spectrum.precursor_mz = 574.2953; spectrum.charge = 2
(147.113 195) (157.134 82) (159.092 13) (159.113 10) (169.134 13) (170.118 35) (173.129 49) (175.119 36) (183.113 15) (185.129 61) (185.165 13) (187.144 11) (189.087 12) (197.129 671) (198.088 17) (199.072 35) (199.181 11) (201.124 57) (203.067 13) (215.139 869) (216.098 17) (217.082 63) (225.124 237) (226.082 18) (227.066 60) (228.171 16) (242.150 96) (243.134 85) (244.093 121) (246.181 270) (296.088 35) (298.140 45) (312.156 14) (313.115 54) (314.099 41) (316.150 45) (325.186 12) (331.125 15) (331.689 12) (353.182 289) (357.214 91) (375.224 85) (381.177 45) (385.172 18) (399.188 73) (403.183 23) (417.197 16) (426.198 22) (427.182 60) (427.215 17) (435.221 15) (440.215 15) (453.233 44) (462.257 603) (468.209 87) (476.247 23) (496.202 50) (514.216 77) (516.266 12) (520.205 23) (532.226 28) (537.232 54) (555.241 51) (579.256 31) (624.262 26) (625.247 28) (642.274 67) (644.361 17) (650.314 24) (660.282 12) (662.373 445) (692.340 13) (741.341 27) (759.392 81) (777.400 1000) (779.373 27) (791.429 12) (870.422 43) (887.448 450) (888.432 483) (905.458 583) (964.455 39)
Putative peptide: EIQDSLSEVK - very high
PTMs: none
Elemental formula: C48H82N12O20
Backbone bonds with an ion: 7 of 9
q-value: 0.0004
Precursor neutral mass: 1146.576 Da
Specificity: one end was not made by the enzyme
Assigned peaks: {"147.11": "y1", "246.18": "y2", "375.22": "y3", "462.26": "y4", "662.37": "y6", "331.69": "y6++", "777.40": "y7", "905.46": "y8", "453.23": "y8++", "243.13": "b2", "228.17": "y2-H2O", "357.21": "y3-H2O", "644.36": "y6-H2O", "759.39": "y7-H2O", "887.45": "y8-H2O", "888.43": "y8-NH3", "225.12": "b2-H2O", "353.18": "b3-H2O", "468.21": "b4-H2O", "555.24": "b5-H2O", "215.14": "a2", "173.13": "int(SL-CO)", "183.11": "int(SL-H2O)", "189.09": "int(SE-CO)", "199.07": "int(SE-H2O)", "201.12": "int(SL)", "203.07": "int(DS)", "216.10": "int(QD-CO)", "217.08": "int(SE)", "242.15": "int(IQ)", "244.09": "int(QD)", "298.14": "int(DSL-H2O)", "313.12": "int(QDS-H2O)", "316.15": "int(DSL)", "331.13": "int(QDS)", "403.18": "int(DSLS)", "417.20": "int(SLSE)"}

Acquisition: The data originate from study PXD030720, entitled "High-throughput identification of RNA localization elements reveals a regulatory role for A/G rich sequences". Sample: Mus musculus. Recorded for this sample: material: RNA pull-down eluate from differentiated neuronal cell lysate; extract: desthiobiotinylated RNA affinity purification. enzyme=trypsin. Instrument | Q Exactive HF. The software merged each recognised isotope cluster into one peak at charge 1.